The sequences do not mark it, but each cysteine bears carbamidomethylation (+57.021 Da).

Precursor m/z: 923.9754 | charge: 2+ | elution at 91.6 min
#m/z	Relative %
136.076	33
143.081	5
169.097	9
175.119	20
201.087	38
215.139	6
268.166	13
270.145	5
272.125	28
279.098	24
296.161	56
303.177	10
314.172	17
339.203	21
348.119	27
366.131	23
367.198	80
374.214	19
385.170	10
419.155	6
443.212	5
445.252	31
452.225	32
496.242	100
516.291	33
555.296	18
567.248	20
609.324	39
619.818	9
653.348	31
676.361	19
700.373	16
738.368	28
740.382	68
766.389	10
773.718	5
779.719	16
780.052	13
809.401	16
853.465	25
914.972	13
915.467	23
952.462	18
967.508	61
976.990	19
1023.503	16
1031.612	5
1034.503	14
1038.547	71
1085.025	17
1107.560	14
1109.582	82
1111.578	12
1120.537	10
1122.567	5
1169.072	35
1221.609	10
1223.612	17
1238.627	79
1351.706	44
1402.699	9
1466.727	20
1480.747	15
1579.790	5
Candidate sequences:
- (pyro)-QLAAELEAANLSHAAAQR | 0.99
Mods: cyclisation to pyroglutamate on the N-terminus | Formula: C78H127N25O27 | Mass error: +1.6 ppm | Matched intensity: 74% | Residues whose order the peaks leave open: Q1-A3
Peak annotations: 143.081 (internal AA), 175.119 (y_1), 201.087 (internal AE), 268.166 (a_3), 272.125 (internal AAE), 296.161 (b_3), 303.177 (y_2), 314.172 (internal AEL), 339.203 (a_4), 367.198 (b_4), 374.214 (y_3), 443.212 (internal AELE), 445.252 (y_4), 452.225 (internal NLSH), 496.242 (b_5), 516.291 (y_5), 555.296 (y_11++), 609.324 (b_6), 619.818 (y_12++), 653.348 (y_6), 676.361 (y_13++), 738.368 (b_7), 740.382 (y_7), 809.401 (b_8), 853.465 (y_8), 914.972 (precursor-H2O++), 915.467 (precursor-NH3++), 967.508 (y_9), 1038.547 (y_10), 1107.560 (b_11), 1109.582 (y_11), 1221.609 (y_12-NH3), 1238.627 (y_12), 1351.706 (y_13), 1402.699 (b_14), 1480.747 (y_14)

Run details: The origin of the sample is Homo sapiens. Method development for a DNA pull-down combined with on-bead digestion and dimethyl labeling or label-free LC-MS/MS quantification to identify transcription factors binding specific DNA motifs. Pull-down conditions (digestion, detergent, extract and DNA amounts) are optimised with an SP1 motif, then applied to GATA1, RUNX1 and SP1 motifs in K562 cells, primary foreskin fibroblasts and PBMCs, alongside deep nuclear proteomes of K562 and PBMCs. Digestion: trypsin. The experiment used HCD for fragmentation.